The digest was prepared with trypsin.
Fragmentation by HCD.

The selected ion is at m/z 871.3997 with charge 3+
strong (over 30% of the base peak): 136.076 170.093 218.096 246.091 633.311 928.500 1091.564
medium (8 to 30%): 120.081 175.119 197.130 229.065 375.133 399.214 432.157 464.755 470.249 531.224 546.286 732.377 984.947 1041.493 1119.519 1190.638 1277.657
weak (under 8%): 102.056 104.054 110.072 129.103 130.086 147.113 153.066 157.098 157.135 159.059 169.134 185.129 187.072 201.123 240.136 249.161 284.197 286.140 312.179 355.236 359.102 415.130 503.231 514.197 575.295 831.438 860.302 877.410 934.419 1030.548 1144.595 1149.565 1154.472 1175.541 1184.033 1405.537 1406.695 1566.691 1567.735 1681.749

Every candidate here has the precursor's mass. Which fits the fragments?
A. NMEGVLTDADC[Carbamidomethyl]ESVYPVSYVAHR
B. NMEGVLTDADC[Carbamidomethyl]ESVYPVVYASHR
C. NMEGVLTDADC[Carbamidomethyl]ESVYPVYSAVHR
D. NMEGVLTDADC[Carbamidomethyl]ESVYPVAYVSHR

Choice B, NMEGVLTDADC[Carbamidomethyl]ESVYPVVYASHR.

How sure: secure
Identified fragments: 102.056 imm. E, 104.054 imm. M, 110.072 imm. H, 129.103 int GV-CO, 136.076 imm. Y, 157.098 int GV, 169.134 int PV-CO, 175.119 y1, 187.072 int EG, 197.130 int PV, 218.096 a2, 229.065 b2-NH3, 246.091 b2, 286.140 int EGV, 312.179 y2, 375.133 b3, 399.214 y3, 415.130 b4-NH3, 432.157 b4, 464.755 y8 2+, 470.249 y4, 503.231 a5, 514.197 b5-NH3, 531.224 b5, 546.286 y9 2+, 633.311 y5, 732.377 y6, 831.438 y7, 928.500 y8, 934.419 y16 2+, 984.947 y17 2+, 1041.493 y18 2+, 1091.564 y9, 1119.519 y20 2+, 1175.541 y21-NH3 2+, 1184.033 y21 2+, 1190.638 y10, 1277.657 y11, 1405.537 b13-NH3, 1406.695 y12, 1681.749 y14